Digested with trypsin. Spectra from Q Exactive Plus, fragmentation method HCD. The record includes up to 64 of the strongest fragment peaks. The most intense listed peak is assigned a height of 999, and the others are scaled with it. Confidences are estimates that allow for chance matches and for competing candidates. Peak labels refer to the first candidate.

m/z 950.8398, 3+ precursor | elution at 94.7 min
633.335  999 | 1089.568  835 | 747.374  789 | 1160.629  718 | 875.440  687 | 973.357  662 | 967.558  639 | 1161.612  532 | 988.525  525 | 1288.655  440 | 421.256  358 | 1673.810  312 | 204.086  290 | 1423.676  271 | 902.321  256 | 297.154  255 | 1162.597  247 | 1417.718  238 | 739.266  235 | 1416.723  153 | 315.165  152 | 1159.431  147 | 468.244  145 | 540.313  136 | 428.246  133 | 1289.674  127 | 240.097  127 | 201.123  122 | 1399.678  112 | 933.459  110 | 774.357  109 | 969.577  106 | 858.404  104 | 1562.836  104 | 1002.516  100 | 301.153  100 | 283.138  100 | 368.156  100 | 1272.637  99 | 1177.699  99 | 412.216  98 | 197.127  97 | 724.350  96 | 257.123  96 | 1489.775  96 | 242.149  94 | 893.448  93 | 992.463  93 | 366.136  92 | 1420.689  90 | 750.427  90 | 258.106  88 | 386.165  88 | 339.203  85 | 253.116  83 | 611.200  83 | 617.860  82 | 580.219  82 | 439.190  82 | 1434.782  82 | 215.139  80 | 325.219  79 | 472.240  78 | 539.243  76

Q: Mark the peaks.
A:
y3: 421.26
y5: 633.34
y6: 747.37
y7: 875.44
y8: 988.53
y9: 1089.57
y11: 1288.66
y12: 1416.72
y15: 1673.81
b3: 315.17
b4: 428.25
b9: 967.56
b11: 1177.70
b12++: 617.86
b14: 1434.78
b15: 1562.84
y7-NH3: 858.40
y12-NH3: 1399.68
b3-H2O: 297.15
internal-PV: 197.13
internal-TL: 215.14
internal-EQ-H2O: 240.10
internal-QI: 242.15
internal-QQ: 257.12
internal-EQ: 258.11
internal-QPI: 339.20
internal-EQQ-H2O: 368.16
internal-EQQ: 386.17
internal-PVSQ: 412.22
internal-PIGAE: 468.24
y12 isotope: 1417.72

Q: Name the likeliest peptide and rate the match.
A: VSQIKPVSQPIGAEQQATLQNPDFVR
Match probability: 99%
Alternative assignments: n/a